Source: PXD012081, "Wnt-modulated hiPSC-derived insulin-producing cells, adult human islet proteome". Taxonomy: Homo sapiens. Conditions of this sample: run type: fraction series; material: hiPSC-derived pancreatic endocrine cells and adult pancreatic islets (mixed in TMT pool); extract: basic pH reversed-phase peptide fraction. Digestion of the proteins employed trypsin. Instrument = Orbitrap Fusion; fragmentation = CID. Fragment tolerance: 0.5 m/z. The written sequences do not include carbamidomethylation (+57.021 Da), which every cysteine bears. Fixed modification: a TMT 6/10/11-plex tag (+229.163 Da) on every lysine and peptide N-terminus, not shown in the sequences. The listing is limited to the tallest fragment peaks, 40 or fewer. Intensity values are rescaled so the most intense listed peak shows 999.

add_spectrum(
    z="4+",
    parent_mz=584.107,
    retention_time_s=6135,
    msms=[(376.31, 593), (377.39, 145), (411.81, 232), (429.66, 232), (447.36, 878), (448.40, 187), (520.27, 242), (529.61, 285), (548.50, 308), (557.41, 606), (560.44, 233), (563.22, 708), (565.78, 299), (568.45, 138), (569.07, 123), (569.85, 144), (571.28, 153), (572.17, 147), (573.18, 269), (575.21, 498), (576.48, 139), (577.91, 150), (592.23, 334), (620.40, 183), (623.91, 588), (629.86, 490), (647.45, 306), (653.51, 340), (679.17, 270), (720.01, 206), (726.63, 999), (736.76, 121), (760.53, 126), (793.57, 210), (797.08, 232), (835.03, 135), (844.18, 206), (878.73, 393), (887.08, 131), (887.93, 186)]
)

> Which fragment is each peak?
y1 at 376.31, y1 isotope at 377.39, y2 at 447.36, y2 isotope at 448.40, b10³⁺ at 529.61, y3 at 560.44, b11³⁺ at 563.22, b12³⁺ at 592.23, b13³⁺ at 629.86, y4 at 647.45, b14³⁺ at 653.51, b10²⁺ at 793.57, b11-H2O²⁺ at 835.03, b11²⁺ at 844.18, b12-H2O²⁺ at 878.73, b12²⁺ at 887.93

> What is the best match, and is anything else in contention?
VKEAERDVSLTSLAK, 95%

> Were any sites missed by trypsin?
After K2 and R6; 2 in total.

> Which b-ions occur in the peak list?
b10, b11, b12, b13 and b14.

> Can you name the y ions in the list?
y1, y2, y3 and y4.